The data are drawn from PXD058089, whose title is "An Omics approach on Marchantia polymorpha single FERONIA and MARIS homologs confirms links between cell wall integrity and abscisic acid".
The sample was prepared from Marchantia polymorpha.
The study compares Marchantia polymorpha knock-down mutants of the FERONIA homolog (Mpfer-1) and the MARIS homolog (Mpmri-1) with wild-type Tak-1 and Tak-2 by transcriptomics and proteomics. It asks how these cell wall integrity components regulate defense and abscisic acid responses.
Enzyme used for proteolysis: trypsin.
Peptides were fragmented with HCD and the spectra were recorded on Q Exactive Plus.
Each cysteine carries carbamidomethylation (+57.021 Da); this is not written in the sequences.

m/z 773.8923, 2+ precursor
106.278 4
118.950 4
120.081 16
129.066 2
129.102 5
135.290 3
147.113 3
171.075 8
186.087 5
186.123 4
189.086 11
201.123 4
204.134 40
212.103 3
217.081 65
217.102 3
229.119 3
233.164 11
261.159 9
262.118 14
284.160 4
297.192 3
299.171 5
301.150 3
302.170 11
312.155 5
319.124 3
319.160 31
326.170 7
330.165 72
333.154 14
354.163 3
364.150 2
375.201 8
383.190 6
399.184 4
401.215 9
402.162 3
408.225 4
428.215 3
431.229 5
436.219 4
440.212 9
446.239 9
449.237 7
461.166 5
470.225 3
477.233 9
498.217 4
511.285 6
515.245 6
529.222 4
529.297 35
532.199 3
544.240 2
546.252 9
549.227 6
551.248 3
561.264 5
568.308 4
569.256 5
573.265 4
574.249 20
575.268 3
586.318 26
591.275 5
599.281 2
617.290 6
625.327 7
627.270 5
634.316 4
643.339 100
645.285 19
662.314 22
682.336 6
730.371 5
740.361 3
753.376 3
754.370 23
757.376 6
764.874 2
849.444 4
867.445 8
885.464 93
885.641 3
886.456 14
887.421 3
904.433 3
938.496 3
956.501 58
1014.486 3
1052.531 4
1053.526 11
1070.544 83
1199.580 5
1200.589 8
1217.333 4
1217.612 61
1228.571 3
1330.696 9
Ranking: {"TDIFNALEGGPLDGK": "99%"}
PTMs: none; Monoisotopic mass: 1545.7675 Da; Explained intensity: 82%; Bonds covered: 11 of 14; Species: Marchantia polymorpha; Measured neutral mass: 1545.770 Da; Residues the ladder does not order: T1-D2, L7-E8, P11-L12
Peak assignments:
m/z 643.339: y7
m/z 885.464: y9
m/z 1070.544: y11
m/z 330.165: b3
m/z 217.081: b2
m/z 1217.612: y12
m/z 956.501: y10
m/z 204.134: y2
m/z 529.297: y5
m/z 319.160: y3
m/z 586.318: y6
m/z 754.370: y8-H2O
m/z 662.314: b6
m/z 574.249: b5-NH3
m/z 645.285: b6-NH3
m/z 120.081: immonium F
m/z 333.154: int FNA
m/z 262.118: int FN
m/z 233.164: int IF-CO
m/z 302.170: a3
m/z 1053.526: y11-NH3
m/z 189.086: a2
m/z 261.159: int IF
m/z 446.239: int IFNA
m/z 477.233: b4
m/z 1330.696: y13
m/z 1200.589: y12-NH3
m/z 375.201: int IFN
m/z 449.237: a4
m/z 326.170: int PLD
m/z 625.327: y7-H2O
m/z 511.285: y5-H2O
m/z 383.190: int GPLD
m/z 186.087: int NA
m/z 129.102: y1-H2O
m/z 591.275: b5
m/z 312.155: b3-H2O
m/z 299.171: int NAL
m/z 186.123: y2-H2O
m/z 573.265: b5-H2O
m/z 1052.531: y11-H2O
m/z 568.308: y6-H2O
m/z 634.316: a6
m/z 201.123: int DI-CO
m/z 904.433: b8
m/z 147.113: y1
m/z 301.150: y3-H2O
m/z 428.215: int NALE
m/z 212.103: int GGP
m/z 229.119: int DI
m/z 938.496: y10-H2O